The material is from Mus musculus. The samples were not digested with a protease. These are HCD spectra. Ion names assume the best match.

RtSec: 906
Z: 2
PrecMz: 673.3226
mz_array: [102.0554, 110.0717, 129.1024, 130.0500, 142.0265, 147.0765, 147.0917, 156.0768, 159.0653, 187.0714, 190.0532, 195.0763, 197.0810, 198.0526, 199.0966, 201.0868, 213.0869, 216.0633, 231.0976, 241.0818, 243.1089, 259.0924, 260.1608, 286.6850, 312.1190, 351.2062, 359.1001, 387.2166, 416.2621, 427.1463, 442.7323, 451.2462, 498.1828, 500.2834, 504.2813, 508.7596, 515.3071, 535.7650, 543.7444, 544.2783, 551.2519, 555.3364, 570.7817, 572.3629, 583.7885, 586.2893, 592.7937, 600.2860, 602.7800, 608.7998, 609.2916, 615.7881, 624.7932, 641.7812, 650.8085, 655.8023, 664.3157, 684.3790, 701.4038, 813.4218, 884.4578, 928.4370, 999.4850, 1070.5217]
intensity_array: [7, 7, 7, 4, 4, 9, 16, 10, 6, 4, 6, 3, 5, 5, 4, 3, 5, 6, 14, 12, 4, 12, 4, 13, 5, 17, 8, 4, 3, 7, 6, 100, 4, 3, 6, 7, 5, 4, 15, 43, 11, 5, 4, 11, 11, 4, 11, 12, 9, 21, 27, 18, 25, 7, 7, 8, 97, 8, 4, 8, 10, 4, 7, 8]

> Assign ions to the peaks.
147.0765 y1, 260.1608 y2, 416.2621 y3, 572.3629 y4, 701.4038 y5, 351.2062 y5²⁺, 451.2462 y7²⁺, 508.7596 y8²⁺, 544.2783 y9²⁺, 608.7998 y10²⁺, 259.0924 b2, 543.7444 b9²⁺, 600.2860 b10²⁺, 130.0500 y1-NH3, 555.3364 y4-NH3, 684.3790 y5-NH3, 813.4218 y6-NH3, 884.4578 y7-NH3, 442.7323 y7-NH3²⁺, 999.4850 y8-NH3, 1070.5217 y9-NH3, 535.7650 y9-NH3²⁺, 241.0818 b2-H2O, 312.1190 b3-H2O, 427.1463 b4-H2O, 498.1828 b5-H2O, 102.0554 a1, 231.0976 a2, 664.3157 precursor-H2O²⁺, 187.0714 internal-AD, 201.0868 internal-EA

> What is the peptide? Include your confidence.
EEADAEERRLQ, probability 99%

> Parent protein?
Neurosecretory protein VGF (Vgf, Q0VGU4), residues 590 to 600.